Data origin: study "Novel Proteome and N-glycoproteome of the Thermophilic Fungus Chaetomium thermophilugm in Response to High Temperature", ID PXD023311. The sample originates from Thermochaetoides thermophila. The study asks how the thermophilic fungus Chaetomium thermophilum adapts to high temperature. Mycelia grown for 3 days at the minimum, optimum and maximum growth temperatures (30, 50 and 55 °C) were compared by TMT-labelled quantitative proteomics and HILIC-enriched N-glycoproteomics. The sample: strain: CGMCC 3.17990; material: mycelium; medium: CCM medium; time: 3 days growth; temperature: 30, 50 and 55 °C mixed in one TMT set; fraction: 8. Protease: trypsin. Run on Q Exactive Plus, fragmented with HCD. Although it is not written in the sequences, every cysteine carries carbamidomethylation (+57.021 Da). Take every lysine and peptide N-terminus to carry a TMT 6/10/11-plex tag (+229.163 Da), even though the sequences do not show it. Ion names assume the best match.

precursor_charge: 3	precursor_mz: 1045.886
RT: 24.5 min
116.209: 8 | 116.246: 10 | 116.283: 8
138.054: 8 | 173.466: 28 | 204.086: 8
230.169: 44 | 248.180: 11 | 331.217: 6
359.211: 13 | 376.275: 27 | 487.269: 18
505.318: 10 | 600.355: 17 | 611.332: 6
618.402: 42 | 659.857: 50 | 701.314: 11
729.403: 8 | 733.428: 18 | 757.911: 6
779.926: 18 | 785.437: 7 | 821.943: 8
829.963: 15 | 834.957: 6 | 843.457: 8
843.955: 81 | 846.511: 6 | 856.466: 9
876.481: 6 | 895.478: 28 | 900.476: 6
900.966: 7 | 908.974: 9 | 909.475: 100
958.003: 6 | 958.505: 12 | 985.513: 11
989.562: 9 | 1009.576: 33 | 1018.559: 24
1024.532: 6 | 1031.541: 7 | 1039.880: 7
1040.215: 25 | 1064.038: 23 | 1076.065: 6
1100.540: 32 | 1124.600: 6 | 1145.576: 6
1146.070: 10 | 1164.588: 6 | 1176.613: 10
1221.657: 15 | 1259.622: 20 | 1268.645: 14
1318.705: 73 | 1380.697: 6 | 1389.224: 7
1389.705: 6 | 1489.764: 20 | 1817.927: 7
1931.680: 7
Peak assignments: 230.169 is whole tag, 331.217 is a1, 359.211 is b1, 376.275 is y1, 487.269 is b2, 505.318 is y2, 600.355 is b3, 611.332 is y8^2, 618.402 is y3, 659.857 is y9^2, 701.314 is int PPDYID, 729.403 is b9^2, 733.428 is y4, 779.926 is b10^2, 785.437 is b5, 834.957 is b11-H2O^2, 843.955 is b11^2, 846.511 is y5, 856.466 is b6, 900.476 is b12-H2O^2, 900.966 is b12-NH3^2, 909.475 is b12^2, 958.003 is b13^2, 958.505 is b13^2 iso1, 985.513 is b7, 1009.576 is y6, 1018.559 is y13^2, 1039.880 is prec-H2O^3, 1040.215 is prec-NH3^3, 1064.038 is b15^2, 1076.065 is y14^2, 1100.540 is b8, 1124.600 is y7, 1145.576 is b16^2, 1146.070 is b16^2 iso1, 1221.657 is y8, 1259.622 is b18^2, 1268.645 is y18^2, 1318.705 is y9, 1380.697 is b20^2, 1389.224 is y20^2
Top candidate: EQLGQAEDKTQMPPDYIDLEK (0.99)
PTMs: only the fixed ones
Molecular formula: C129[13C]12H226N29[15N]3O45S
Calculated monoisotopic mass: 3134.6414 Da
Share of listed intensity explained: 78%
Cleavages seen: 19 of 20
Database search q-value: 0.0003
Protein: Putative golgi vesicle protein (CTHT_0032960, G0S5H3)
Position in protein: 31-51
Species: Chaetomium thermophilum
Neutral mass: 3134.636 Da
Order taken from the database: G4-Q5